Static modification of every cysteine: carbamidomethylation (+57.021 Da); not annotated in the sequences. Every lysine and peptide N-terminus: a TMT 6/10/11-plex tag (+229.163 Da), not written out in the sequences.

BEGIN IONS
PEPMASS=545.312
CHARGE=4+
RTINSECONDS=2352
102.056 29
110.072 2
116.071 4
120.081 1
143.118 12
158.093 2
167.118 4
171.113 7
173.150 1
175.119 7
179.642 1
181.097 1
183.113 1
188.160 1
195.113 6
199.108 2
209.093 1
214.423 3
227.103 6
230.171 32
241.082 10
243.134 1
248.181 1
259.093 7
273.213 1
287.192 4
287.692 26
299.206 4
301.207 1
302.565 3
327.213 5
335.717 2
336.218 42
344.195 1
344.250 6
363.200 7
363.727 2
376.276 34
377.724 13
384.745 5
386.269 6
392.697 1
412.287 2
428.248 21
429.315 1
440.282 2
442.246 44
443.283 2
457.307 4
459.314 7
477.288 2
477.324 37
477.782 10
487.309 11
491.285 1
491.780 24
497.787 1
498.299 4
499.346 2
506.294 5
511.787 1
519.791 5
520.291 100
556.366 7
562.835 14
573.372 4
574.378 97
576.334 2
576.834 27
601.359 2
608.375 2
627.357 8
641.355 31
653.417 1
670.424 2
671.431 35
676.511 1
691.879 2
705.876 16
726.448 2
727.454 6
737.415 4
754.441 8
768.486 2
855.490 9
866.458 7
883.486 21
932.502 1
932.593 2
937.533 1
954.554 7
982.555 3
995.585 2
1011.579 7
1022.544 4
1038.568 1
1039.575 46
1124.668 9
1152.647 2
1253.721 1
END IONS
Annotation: [(376.28, "y1 +K"), (477.32, "y2 +T"), (574.38, "y3 +P"), (287.69, "y3^2"), (671.43, "y4 +P"), (336.22, "y4^2"), (768.49, "y5 +P"), (384.75, "y5^2"), (386.27, "b1 +R"), (457.31, "b2 +A"), (754.44, "b5 +PAE"), (377.72, "b5^2"), (883.49, "b6 +E"), (442.25, "b6^2"), (982.56, "b7 +V"), (491.78, "b7^2"), (1039.58, "b8 +G"), (520.29, "b8^2"), (576.83, "b9^2 +I"), (641.36, "b10^2 +E"), (705.88, "b11^2 +E"), (459.31, "y2-18"), (556.37, "y3-18"), (653.42, "y4-18"), (327.21, "y4-18^2"), (440.28, "b2-17"), (608.38, "b4-17"), (737.42, "b5-17"), (866.46, "b6-17"), (1022.54, "b8-17"), (429.32, "a2"), (726.45, "a5"), (855.49, "a6"), (954.55, "a7"), (1011.58, "a8"), (143.12, "internal GI-28"), (167.12, "internal PP-28"), (171.11, "internal GI"), (181.10, "internal PT-18"), (195.11, "internal PP"), (199.11, "internal PT"), (209.09, "internal EP-18"), (227.10, "internal EP"), (241.08, "internal EE-18"), (243.13, "internal IE"), (259.09, "internal EE"), (102.06, "imm. E"), (230.17, "cleaved tag")]
Candidate sequences:
  RAPAEEVGIEEPPPTK [99%]
Mods: only the fixed ones | Monoisotopic mass: 2177.2098 Da | Explained intensity: 81% | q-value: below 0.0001 | Protein's organism: Mus musculus | Residues whose order the peaks leave open: P3-E5

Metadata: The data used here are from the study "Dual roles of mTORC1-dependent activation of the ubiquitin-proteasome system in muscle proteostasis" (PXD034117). The biological source of the sample is Mus musculus. Enzymatic digestion was performed using trypsin. The instrument used was Q Exactive HF.